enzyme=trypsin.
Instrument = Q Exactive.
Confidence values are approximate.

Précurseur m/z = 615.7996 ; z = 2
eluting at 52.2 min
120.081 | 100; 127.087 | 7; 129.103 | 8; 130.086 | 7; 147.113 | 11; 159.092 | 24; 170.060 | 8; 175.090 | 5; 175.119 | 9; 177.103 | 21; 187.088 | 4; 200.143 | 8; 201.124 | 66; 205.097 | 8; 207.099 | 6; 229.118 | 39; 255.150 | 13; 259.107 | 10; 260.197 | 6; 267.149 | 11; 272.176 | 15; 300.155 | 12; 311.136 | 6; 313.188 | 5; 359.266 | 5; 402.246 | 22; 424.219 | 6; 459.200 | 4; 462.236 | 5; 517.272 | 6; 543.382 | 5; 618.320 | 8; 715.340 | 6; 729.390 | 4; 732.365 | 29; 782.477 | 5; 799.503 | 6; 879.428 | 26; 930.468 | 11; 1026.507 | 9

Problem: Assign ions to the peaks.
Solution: {"y1": 175.12, "y4": 402.25, "y5": 517.27, "y6": 618.32, "y7": 732.37, "y8": 879.43, "y9": 1026.51, "b2": 205.10, "y7-17": 715.34, "b2-18": 187.09, "a2": 177.10, "F immonium": 120.08}

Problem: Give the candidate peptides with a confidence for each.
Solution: GFFFNTDAGVR - confident, 99%
Likely co-fragmented peptide: DLAMQQALVLK/2 at m/z 615.35, with y1 147.11, b2 229.12, y2 260.20, b3 300.16, y3 359.27, y5 543.38, y7 799.50